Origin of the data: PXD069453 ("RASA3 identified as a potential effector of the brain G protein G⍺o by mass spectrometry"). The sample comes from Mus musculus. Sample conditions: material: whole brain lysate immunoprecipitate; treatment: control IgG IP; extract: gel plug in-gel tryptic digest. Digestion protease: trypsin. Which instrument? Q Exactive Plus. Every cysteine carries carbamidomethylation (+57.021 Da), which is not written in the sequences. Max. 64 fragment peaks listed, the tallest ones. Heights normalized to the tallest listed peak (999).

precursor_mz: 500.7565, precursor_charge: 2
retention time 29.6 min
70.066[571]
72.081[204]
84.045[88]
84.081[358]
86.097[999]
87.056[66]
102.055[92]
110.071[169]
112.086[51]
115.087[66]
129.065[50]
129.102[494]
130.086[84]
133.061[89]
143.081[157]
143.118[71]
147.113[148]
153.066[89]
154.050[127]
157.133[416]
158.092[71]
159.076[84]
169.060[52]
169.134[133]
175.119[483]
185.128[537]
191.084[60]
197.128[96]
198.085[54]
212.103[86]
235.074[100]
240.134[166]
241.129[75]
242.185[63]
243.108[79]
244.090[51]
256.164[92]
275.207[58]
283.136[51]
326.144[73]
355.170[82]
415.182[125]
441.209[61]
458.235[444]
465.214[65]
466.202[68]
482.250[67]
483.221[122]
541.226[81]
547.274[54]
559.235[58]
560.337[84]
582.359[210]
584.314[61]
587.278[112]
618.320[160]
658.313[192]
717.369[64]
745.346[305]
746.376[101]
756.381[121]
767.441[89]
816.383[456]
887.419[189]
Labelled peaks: 175.119 y1 +R; 458.235 y4 +PAD; 587.278 y5 +E; 658.313 y6 +A; 745.346 y7 +S; 816.383 y8 +A; 887.419 y9 +A; 185.128 b2 +IA; 256.164 b3 +A; 158.092 y1-NH3; 441.209 y4-NH3; 157.133 a2; 115.087 internal AA-CO; 143.081 internal AA; 159.076 internal AS; 70.066 immonium P; 84.045 immonium E-H2O; 86.097 immonium L/I; 102.055 immonium E; 112.086 immonium R-NH3
Rank 1: IAASAEPADR, probability 99%
Intensity explained: 53%
Bond coverage: 7 of 9
Protein: Dystonin (Dst, Q91ZU6)
Order taken from the database: P7-D9